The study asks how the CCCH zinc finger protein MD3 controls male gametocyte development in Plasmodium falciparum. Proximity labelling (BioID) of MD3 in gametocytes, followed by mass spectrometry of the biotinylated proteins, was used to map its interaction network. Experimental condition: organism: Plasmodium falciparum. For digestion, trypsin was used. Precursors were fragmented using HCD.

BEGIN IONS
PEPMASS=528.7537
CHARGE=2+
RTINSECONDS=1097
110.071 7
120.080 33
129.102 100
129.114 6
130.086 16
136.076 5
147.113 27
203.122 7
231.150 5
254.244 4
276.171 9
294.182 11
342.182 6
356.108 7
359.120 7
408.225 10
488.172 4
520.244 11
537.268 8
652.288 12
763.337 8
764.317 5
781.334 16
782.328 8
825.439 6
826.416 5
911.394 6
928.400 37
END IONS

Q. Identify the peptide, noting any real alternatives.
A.
  KFEDENFK | near certain

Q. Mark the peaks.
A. {"120.080": "immonium F", "129.102": "y1-H2O", "130.086": "y1-NH3", "147.113": "y1", "276.171": "b2", "294.182": "y2", "359.120": "internal DEN", "408.225": "y3", "520.244": "b4", "537.268": "y4", "652.288": "y5", "763.337": "b6", "764.317": "y6-NH3", "781.334": "y6", "911.394": "y7-NH3", "928.400": "y7"}